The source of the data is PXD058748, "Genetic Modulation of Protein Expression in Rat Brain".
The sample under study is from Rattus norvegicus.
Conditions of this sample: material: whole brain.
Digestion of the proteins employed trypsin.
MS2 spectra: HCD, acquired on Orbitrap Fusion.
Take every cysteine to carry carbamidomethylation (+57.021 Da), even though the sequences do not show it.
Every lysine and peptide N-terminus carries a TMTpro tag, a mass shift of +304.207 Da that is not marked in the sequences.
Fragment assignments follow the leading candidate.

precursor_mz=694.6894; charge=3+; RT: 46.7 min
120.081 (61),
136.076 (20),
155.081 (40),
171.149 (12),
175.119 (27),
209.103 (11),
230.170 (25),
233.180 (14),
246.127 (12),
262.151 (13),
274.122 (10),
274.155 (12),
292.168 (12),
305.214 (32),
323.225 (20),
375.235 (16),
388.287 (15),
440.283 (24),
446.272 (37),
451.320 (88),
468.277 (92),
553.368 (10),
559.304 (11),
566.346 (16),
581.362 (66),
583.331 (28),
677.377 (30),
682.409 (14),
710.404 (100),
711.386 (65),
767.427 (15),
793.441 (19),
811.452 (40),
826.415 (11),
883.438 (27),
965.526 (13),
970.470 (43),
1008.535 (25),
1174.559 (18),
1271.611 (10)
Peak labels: 120.081 -> immonium F | 136.076 -> immonium Y | 155.081 -> internal PG | 175.119 -> y1+ | 209.103 -> internal AH | 262.151 -> y2+ | 292.168 -> y5++ | 305.214 -> cleaved tag | 375.235 -> y3+ | 440.283 -> a1+ | 446.272 -> y4+ | 468.277 -> b1+ | 553.368 -> a2+ | 581.362 -> b2+ | 583.331 -> y5+ | 682.409 -> a3+ | 710.404 -> b3+ | 711.386 -> y7+ | 793.441 -> b4-H2O+ | 811.452 -> b4+ | 826.415 -> y8+ | 883.438 -> y9+ | 965.526 -> b6+ | 970.470 -> y10+ | 1174.559 -> y12+ | 1271.611 -> y13+
Peptide: YLETPGFSGDGAHALSR - 99%
Elemental formula: C86[13C]7H141N23[15N]2O29; Calculated mass: 2081.0503 Da; Precursor error: -1.9 ppm; Cleavages seen: 15 of 16; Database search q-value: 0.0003; Protein: Valosin containing protein lysine methyltransferase (Vcpkmt, A0A8I5ZQ50); Organism: Rattus norvegicus; Observed mass: 2081.046 Da